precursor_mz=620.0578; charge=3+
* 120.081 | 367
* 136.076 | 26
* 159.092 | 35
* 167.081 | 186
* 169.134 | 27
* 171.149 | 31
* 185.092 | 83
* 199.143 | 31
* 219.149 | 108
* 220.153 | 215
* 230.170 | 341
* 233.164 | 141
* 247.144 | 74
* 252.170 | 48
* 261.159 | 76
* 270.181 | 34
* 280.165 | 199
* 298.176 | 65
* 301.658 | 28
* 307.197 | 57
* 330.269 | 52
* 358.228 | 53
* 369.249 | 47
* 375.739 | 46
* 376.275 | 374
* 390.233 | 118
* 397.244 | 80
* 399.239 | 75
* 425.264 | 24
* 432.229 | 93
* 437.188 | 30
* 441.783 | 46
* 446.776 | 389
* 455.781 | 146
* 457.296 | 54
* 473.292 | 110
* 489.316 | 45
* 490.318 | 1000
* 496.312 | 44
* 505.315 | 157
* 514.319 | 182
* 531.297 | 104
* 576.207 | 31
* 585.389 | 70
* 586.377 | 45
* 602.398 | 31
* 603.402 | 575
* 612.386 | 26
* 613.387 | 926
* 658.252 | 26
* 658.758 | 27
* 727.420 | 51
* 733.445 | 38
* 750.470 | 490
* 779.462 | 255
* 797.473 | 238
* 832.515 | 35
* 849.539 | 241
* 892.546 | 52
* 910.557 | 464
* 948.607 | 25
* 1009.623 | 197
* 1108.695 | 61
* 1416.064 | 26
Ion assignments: 376.275 = y1 | 490.318 = y2 | 603.402 = y3 | 750.470 = y4 | 375.739 = y4(2+) | 849.539 = y5 | 948.607 = y6 | 358.228 = b1 | 457.296 = b2 | 514.319 = b3 | 613.387 = b4 | 797.473 = b6 | 910.557 = b7 | 1009.623 = b8 | 1108.695 = b9 | 473.292 = y2-NH3 | 585.389 = y3-H2O | 586.377 = y3-NH3 | 733.445 = y4-NH3 | 832.515 = y5-NH3 | 496.312 = b3-H2O | 779.462 = b6-H2O | 892.546 = b7-H2O | 167.081 = internal-PS-H2O | 171.149 = internal-VV-CO | 185.092 = internal-PS | 199.143 = internal-VV | 219.149 = internal-VF-CO | 233.164 = internal-FL-CO | 247.144 = internal-VF | 261.159 = internal-FL | 280.165 = internal-PSL-H2O | 298.176 = internal-PSL | 397.244 = internal-VPSL | 120.081 = imm. F | 230.170 = cleaved tag
Peptide call: (tmt)-QVGVPSLVVFLNK(tmt), near certain
Modified residues: a TMT 6/10/11-plex tag on the N-terminus and a TMT 6/10/11-plex tag on K13 | Theoretical neutral mass: 1857.1494 Da | Bonds covered: 11 of 12 | Protein: Elongation factor Tu (tuf, A0ABX6NCX7) | Residues: 125-137 | Species: Oceanidesulfovibrio marinus | Measured neutral mass: 1857.152 Da | Stretches of unproven order: P5-S6

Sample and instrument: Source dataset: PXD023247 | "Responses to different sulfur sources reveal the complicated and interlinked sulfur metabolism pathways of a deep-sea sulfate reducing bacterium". Species: Oceanidesulfovibrio marinus. Sample conditions: run type: fraction series; strain: CS1; material: cells. Enzyme: trypsin. MS/MS on Q Exactive Plus, fragmentation by HCD.